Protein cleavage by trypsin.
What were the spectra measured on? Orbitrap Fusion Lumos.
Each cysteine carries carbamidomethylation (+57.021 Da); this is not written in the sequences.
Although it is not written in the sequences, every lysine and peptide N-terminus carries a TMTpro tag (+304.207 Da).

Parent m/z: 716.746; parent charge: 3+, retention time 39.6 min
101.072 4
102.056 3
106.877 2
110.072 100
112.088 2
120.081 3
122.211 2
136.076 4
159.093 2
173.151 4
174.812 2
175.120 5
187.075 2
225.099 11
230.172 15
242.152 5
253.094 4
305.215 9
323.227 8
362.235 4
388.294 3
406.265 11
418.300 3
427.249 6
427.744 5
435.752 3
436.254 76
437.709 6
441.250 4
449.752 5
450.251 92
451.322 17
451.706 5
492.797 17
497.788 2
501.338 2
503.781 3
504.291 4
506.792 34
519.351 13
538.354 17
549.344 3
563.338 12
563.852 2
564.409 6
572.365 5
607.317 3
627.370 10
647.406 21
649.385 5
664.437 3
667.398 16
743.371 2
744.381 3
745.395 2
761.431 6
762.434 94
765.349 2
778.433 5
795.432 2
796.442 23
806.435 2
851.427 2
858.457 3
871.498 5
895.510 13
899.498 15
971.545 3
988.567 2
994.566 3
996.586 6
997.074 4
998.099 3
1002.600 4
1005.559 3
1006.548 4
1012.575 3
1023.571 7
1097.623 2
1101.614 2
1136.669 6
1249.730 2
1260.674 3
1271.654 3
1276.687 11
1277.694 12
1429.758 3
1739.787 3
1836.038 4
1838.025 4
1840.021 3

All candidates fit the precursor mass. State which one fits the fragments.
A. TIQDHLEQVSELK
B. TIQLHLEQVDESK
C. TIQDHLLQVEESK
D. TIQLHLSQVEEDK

Final answer: C, TIQDHLLQVEESK.

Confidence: 99%
Annotated peaks:
  101.072 Q immonium
  102.056 E immonium
  110.072 H immonium
  225.099 int. DH-28
  242.152 int. IQ
  253.094 int. DH
  305.215 cleaved tag
  406.265 b1
  441.250 b5-18^2
  450.251 b5^2
  451.322 y1
  497.788 b6-18^2
  501.338 b2-18
  503.781 y6-17^2
  506.792 b6^2
  519.351 b2
  538.354 y2
  563.338 b7^2
  627.370 b8^2
  647.406 b3
  649.385 y3-18
  667.398 y3
  762.434 b4
  778.433 y4-18
  796.442 y4
  806.435 y11-18^2
  871.498 a5
  895.510 y5
  899.498 b5
  994.566 b6-18
  1005.559 y6-18
  1006.548 y6-17
  1012.575 b6
  1023.571 y6
  1136.669 y7
  1249.730 y8